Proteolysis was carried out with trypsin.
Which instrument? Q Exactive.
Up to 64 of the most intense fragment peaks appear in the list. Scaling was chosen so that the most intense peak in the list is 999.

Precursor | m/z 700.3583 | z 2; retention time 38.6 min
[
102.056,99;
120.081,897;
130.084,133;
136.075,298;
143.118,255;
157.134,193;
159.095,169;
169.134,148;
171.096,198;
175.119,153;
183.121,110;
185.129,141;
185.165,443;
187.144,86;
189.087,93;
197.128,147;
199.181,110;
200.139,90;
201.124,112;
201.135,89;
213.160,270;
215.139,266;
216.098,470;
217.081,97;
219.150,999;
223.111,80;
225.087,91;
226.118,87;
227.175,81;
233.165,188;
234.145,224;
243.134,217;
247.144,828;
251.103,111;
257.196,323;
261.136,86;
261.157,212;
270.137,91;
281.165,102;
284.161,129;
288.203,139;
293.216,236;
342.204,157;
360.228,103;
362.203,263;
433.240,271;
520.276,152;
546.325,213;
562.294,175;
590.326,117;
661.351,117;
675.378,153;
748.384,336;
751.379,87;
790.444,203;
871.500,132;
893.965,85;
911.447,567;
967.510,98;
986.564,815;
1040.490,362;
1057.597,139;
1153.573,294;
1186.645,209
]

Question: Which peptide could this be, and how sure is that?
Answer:
1. VFLEYSDIAGASK (confidence 99%)

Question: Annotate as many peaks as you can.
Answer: {"102.056": "imm. E", "120.081": "imm. F", "130.084": "y1-NH3", "136.075": "imm. Y", "157.134": "int(IA-CO)", "185.129": "int(IA)", "215.139": "int(LE-CO)", "216.098": "int(GAS)", "219.150": "a2", "233.165": "int(FL-CO)", "234.145": "y2", "243.134": "int(LE)", "247.144": "b2", "251.103": "int(YS)", "261.157": "int(FL)", "360.228": "b3", "362.203": "y4", "433.240": "y5", "546.325": "y6", "661.351": "y7", "748.384": "y8", "911.447": "y9", "1040.490": "y10", "1153.573": "y11"}

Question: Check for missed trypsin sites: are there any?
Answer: The peptide contains none.

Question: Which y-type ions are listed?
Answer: y2, y4, y5, y6, y7, y8, y9, y10 and y11.